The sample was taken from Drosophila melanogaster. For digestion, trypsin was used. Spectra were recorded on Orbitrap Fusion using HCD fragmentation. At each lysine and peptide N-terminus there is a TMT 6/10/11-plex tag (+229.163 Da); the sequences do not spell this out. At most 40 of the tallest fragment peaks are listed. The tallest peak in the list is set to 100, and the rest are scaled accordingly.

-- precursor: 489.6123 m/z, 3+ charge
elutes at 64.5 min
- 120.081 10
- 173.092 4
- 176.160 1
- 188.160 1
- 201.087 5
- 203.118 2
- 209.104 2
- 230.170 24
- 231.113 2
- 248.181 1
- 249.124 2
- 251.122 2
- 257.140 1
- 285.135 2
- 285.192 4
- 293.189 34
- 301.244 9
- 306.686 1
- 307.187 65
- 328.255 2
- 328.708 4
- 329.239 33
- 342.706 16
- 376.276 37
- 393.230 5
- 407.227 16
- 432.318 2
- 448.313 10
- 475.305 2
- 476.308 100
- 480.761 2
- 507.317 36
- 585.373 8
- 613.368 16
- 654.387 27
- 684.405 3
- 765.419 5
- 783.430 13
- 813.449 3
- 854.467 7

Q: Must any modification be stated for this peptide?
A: No reportable modification.

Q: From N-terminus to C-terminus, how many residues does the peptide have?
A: 8 residues long.

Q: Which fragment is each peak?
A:
Imm-F: 120.081
int AE-CO: 173.092
int AE: 201.087
int HA: 209.104
tag ion: 230.170
int FH-CO: 257.140
int FH: 285.135
a1: 301.244
b3(2+): 307.187
b1: 329.239
b4(2+): 342.706
y1: 376.276
b5(2+): 407.227
a2: 448.313
b2: 476.308
b6(2+): 480.761
y2: 507.317
a3: 585.373
b3: 613.368
y3: 654.387
b4: 684.405
y4-H2O: 765.419
y4: 783.430
b5: 813.449
y5: 854.467

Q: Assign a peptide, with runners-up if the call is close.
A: VFHAEFMK (confidence 99%)

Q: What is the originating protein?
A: alanine transaminase (Alat, Q9VYD9), residues 565 to 572.